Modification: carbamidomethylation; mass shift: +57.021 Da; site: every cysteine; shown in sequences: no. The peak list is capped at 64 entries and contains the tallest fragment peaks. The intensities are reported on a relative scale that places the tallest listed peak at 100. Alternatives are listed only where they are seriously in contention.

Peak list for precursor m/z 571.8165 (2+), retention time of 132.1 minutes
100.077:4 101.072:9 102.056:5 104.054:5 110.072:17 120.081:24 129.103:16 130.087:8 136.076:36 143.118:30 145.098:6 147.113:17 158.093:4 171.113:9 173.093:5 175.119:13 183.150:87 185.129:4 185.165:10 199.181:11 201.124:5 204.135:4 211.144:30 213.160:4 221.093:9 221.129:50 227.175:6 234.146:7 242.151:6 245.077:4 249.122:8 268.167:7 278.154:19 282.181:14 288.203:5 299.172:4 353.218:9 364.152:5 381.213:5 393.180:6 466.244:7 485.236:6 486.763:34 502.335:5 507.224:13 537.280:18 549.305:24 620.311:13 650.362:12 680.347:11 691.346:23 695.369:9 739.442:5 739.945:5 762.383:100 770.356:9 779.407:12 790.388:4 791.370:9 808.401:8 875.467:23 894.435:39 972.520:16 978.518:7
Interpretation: GLPIAAINDMK
P(correct): 0.99
Alternative assignments: nothing close
Chemical formula: C50H87N13O15S
Calculated mass: 1141.6165 Da
Cleavages seen: 9 of 10
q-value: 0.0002
Source protein: Mitochondrial pyruvate carrier 1 (MPC1, Q9Y5U8)
Protein's organism: Homo sapiens
Termini: one end was not made by the enzyme
Stretches of unproven order: G1-L2
Labelled peaks: imm M at 104.054; y1-H2O at 129.103; y1-NH3 at 130.087; a2 at 143.118; y1 at 147.113; b2 at 171.113; b3 at 268.167; y2 at 278.154; int. PIA at 282.181; int. AIN at 299.172; int. PIAA at 353.218; y3 at 393.180; y9(2+) at 486.763; y4 at 507.224; y5 at 620.311; y6 at 691.346; y7 at 762.383; y8 at 875.467; y9 at 972.520; b10-H2O at 978.518

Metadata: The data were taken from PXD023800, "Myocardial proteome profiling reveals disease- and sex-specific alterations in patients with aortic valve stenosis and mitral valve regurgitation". The sample analysed here came from Homo sapiens. The sample: run type: pooled QC; method: Q Exactive HF-X, label-free data-dependent acquisition, unfractionated. Digestion enzyme: trypsin. Fragmentation was done with HCD.